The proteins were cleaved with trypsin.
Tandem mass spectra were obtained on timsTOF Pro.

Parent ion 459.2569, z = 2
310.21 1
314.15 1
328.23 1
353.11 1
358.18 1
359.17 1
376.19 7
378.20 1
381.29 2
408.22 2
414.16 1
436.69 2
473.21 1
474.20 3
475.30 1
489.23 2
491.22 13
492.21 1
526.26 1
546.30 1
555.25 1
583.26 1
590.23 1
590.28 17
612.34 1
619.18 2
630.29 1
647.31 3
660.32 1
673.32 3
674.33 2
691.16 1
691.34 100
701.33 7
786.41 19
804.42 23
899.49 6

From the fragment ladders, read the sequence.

Precursor: m/z 459.2569; charge: 2+; neutral mass: 916.499 Da.

Take water plus a proton (19.018) as the start and read the y series from the C-terminus:
y? 376.19: +357.17 = residues left unassigned
y? 491.22: +115.03 = D
y? 590.28: +99.06 = V
y? 691.34: +101.06 = T
y? 804.42: +113.08 = L/I
Step from the final y ion to the whole peptide (MH+): 113.09 = L/I

Putting the steps together: LLTVD[gap 357.17]. This is not a full sequence. Mass does not tell L from I, so L stands for either.

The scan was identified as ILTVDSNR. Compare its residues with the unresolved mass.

The gap of 357.17 is SNR, calculated 357.176.
Total: 916.498 Da calculated, 916.499 Da from the precursor.

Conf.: 99%
Labelled peaks:
y3: 376.19
y4: 491.22
y5: 590.28
y6: 691.34
y7: 804.42
b3: 328.23
y3-H2O: 358.18
y3-NH3: 359.17
y4-H2O: 473.21
y4-NH3: 474.20
y6-H2O: 673.32
y7-H2O: 786.41
b3-H2O: 310.21